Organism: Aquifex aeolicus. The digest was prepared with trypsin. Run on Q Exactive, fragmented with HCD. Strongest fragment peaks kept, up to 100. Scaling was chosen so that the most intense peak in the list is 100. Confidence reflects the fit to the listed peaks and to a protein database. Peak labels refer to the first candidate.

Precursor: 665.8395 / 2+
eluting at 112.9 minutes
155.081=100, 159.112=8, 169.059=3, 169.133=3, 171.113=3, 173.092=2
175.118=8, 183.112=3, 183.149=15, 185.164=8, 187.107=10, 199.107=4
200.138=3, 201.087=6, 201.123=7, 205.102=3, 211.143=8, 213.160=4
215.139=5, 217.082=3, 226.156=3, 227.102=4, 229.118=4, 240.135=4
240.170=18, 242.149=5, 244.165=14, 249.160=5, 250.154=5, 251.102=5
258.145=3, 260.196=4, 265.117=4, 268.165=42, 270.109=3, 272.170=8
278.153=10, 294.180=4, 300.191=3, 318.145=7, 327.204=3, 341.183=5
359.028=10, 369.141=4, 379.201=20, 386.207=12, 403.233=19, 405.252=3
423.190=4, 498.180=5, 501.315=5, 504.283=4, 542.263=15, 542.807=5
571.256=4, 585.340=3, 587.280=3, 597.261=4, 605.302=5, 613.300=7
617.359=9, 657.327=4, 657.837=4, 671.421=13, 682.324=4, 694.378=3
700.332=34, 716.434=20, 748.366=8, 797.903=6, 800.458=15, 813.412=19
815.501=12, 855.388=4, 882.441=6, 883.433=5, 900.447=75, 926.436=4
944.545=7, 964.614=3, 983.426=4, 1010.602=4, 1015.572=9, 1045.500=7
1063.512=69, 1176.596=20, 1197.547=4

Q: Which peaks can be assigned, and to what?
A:
mz,ion
155.081,b2
900.447,y8
1063.512,y9
268.165,b3
700.332,y6
1176.596,y10
379.201,y3
813.412,y7
240.170,a3
542.263,y4
183.149,int PL-CO
278.153,y2
211.143,int PL
1045.500,y9-H2O
201.123,int SI
613.300,y5
882.441,y8-H2O
250.154,b3-H2O
251.102,int YS
682.324,y6-H2O
657.327,precursor-NH3²⁺
265.117,int YT
423.190,int SAYT
183.112,int SI-H2O

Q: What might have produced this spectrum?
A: GPLYSISAYTMK, very strong